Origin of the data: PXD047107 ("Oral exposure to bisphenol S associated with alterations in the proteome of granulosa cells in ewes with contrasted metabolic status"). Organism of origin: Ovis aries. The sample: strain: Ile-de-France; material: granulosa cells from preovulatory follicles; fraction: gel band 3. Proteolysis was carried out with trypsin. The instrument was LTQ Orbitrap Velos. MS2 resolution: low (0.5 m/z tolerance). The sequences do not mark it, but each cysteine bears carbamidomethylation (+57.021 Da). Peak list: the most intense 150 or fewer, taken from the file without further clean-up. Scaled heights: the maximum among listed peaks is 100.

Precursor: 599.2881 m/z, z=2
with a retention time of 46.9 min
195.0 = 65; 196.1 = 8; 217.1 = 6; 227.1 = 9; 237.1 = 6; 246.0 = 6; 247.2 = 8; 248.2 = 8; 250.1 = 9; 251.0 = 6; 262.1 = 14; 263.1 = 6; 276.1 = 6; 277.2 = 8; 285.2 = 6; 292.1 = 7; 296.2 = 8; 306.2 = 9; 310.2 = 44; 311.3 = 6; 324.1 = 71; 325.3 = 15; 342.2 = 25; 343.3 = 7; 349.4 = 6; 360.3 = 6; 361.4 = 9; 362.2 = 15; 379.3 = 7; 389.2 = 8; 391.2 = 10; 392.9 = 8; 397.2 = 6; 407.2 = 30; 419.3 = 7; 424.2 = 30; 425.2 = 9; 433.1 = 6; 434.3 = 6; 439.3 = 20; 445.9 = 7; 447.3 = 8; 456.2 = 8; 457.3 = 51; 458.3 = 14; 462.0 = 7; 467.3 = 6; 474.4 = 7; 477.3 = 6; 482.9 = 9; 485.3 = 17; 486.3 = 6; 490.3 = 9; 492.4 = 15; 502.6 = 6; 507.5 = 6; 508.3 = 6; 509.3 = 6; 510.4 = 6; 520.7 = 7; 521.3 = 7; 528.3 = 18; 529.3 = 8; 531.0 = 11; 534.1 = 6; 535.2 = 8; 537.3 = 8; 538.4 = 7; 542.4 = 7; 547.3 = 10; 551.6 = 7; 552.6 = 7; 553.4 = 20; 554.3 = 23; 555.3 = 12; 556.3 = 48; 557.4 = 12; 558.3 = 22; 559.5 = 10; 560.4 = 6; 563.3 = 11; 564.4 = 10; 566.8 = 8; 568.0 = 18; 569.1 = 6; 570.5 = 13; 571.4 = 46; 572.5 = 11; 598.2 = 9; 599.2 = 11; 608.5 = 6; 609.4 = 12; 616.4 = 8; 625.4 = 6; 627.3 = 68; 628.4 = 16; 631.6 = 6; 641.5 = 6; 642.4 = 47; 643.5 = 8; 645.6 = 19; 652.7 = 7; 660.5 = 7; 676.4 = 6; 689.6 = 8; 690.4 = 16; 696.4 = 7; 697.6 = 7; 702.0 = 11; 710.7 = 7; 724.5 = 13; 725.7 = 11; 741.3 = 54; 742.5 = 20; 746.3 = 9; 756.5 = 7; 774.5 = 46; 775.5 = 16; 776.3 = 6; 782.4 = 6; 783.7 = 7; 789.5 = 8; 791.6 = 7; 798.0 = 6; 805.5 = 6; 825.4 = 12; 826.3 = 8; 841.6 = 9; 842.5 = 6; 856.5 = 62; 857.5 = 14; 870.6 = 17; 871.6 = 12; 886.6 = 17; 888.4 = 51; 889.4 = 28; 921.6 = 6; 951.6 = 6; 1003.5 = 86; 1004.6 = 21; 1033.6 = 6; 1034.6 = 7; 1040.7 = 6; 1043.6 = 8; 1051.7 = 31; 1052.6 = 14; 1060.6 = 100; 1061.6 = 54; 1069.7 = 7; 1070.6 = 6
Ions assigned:
- 310.2: y2 +YK
- 424.2: y3 +N
- 571.4: y4 +F
- 642.4: y5 +A
- 741.3: y6 +V
- 856.5: y7 +D
- 1003.5: y8 +F
- 1060.6: y9 +G
- 531.0: y9 2+
- 195.0: b2 +HG
- 342.2: b3 +F
- 457.3: b4 +D
- 556.3: b5 +V
- 627.3: b6 +A
- 774.5: b7 +F
- 888.4: b8 +N
- 407.2: y3-NH3
- 554.3: y4-NH3
- 324.1: b3-H2O
- 439.3: b4-H2O
- 609.4: b6-H2O
- 756.5: b7-H2O
- 425.2: y3 iso1
- 458.3: b4 iso1
- 557.4: b5 iso1
- 572.5: y4 iso1
- 628.4: b6 iso1
- 643.5: y5 iso1
- 742.5: y6 iso1
- 775.5: b7 iso1
- 857.5: y7 iso1
- 889.4: b8 iso1
- 1004.6: y8 iso1
- 1061.6: y9 iso1
Shortlist:
1) HGFDVAFNYK - 0.99
Mods: none; Intensity explained: 54%; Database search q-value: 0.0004; Residues the ladder does not order: Y9-K10